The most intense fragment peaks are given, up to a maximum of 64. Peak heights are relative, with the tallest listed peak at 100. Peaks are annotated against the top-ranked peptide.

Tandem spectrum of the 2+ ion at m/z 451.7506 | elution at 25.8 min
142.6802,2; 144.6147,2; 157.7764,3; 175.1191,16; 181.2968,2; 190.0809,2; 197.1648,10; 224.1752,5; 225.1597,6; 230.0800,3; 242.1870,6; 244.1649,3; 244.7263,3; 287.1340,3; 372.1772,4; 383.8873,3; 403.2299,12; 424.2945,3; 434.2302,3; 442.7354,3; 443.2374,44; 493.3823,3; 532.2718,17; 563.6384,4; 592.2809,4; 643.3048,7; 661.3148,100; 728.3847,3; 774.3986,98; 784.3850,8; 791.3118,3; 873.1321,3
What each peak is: y1 +R at 175.12 | y3 +VE at 403.23 | y4 +E at 532.27 | y5 +E at 661.31 | y6 +L at 774.40 | b2 +KL at 242.19 | b6 at 728.38 | y2-NH3 at 287.13 | y5-H2O at 643.30 | b2-H2O at 224.18 | b2-NH3 at 225.16 | p-NH3++ at 443.24 | int(LEE) at 372.18
Leading candidate: KLEEVER (0.85)
Modifications: none
Chemical formula: C38H67N11O14
Theoretical neutral mass: 901.4869 Da
Matched intensity: 83%
Cleavages seen: 5 of 6
Measured neutral mass: 901.487 Da
Order taken from the database: V5-E6

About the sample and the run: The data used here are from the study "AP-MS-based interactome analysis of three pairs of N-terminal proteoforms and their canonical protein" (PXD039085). Origin (species): Homo sapiens. Recorded for this sample: strain: HEK293T; material: cells (anti-FLAG pull-down from lysate); treatment: bait PAIP1-FLAG canonical (full-length). Proteolysis was carried out with trypsin. Mass spectrometer: Q Exactive HF. Fragmentation method: HCD.